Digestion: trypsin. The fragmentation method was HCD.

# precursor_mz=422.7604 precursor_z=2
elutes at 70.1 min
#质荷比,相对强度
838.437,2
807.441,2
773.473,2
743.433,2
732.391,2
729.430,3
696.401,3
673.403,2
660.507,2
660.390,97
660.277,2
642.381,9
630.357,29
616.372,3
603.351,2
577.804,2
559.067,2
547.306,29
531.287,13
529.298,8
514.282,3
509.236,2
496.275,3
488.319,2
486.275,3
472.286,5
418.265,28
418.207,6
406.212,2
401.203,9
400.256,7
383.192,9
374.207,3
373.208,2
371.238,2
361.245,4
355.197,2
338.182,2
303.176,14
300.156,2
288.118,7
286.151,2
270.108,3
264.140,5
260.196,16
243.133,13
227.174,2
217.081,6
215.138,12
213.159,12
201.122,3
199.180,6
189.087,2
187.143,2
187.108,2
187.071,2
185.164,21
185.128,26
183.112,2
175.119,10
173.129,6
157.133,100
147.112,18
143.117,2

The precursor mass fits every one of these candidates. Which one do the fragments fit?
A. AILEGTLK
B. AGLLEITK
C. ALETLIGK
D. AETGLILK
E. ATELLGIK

A, AILEGTLK.

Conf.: 99%
Marked peaks: 147.11 y1; 157.13 a2; 185.13 b2; 187.07 int(EG); 187.14 int(TL-CO); 199.18 int(IL-CO); 201.12 y4-NH3^2; 215.14 int(TL); 227.17 int(IL); 243.13 int(LE); 260.20 y2; 270.11 int(EGT-H2O); 288.12 int(EGT); 300.16 int(LEG); 361.25 y3; 400.26 y4-H2O; 401.20 int(LEGT); 418.27 y4; 529.30 y5-H2O; 547.31 y5; 642.38 y6-H2O; 660.39 y6; 773.47 y7